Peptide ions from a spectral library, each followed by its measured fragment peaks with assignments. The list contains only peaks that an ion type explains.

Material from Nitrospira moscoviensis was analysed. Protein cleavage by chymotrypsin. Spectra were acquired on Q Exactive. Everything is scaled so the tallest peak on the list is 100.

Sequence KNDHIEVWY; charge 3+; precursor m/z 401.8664
84.045 / 9 immonium E-H2O
84.082 / 49 immonium K-NH3
86.097 / 77 immonium L/I
88.040 / 6 immonium D
102.056 / 11 immonium E
110.072 / 22 immonium H
136.076 / 90 immonium Y
159.092 / 100 immonium W
182.081 / 45 y1+
243.135 / 6 IE internal
369.185 / 12 b6++
478.205 / 10 b4-NH3+
495.232 / 22 b4+
608.311 / 7 b5+
737.357 / 8 b6+
Estimated confidence: 99%

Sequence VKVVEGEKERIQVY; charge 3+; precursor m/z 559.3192
136.076 / 96 immonium Y
182.082 / 100 y1+
211.144 / 17 b2-NH3+
228.171 / 53 b2+
281.151 / 23 y2+
327.240 / 35 b3+
625.825 / 23 y10++
675.357 / 32 y11++
678.397 / 18 y5+
698.403 / 22 b12++
724.893 / 38 y12++
725.394 / 43 y12++ iso1
788.941 / 20 y13++
807.437 / 35 y6+
935.535 / 29 y7+
1121.596 / 50 y9+
1250.645 / 45 y10+
Estimated confidence: 99%